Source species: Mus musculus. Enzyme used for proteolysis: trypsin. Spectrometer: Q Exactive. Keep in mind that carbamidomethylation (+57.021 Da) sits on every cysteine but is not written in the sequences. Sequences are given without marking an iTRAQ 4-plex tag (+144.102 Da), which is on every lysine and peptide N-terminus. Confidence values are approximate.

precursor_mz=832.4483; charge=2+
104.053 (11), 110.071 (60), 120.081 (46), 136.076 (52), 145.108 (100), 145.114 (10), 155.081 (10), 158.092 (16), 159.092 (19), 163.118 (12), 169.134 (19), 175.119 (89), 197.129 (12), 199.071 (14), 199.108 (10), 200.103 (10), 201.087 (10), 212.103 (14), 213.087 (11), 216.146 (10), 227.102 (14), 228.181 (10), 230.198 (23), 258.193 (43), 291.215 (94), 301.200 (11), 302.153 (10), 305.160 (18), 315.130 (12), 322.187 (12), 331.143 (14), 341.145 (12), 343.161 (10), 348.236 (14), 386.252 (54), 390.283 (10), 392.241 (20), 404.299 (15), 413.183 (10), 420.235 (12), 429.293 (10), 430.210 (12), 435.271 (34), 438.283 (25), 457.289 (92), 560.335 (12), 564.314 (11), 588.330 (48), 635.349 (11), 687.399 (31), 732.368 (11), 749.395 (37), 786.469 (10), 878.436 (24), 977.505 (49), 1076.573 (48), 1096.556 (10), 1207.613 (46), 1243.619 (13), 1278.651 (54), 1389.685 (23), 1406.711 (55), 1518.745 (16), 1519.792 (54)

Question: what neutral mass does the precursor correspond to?
It is 1662.882 Da, since (m/z − 1.00728) × 2 gives that value.

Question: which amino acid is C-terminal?
R (arginine).

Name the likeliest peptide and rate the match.
IQAMVVENAELFR (confidence 99%)

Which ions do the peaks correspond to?
y1 (175.119), y2 (322.187), y3 (435.271), y4 (564.314), y5 (635.349), y6 (749.395), y7 (878.436), y8 (977.505), y9 (1076.573), y10 (1207.613), y11 (1278.651), y12 (1406.711), b1 (258.193), b2 (386.252), b3 (457.289), b4 (588.330), b5 (687.399), b6 (786.469), y1-NH3 (158.092), y2-NH3 (305.160), y6-NH3 (732.368), y12-NH3 (1389.685), a1 (230.198), a3 (429.293), a4 (560.335), internal QA (200.103), internal AE (201.087), internal AMV (302.153), internal ENA (315.130), internal QAM (331.143), internal VEN (343.161), internal QAMV (430.210), Imm-M (104.053), Imm-F (120.081), tag ion (145.108)

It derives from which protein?
Dynein axonemal heavy chain 17 (Dnah17, Q69Z23), residues 836 to 848.

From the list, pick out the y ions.
y1, y2, y3, y4, y5, y6, y7, y8, y9, y10, y11 and y12.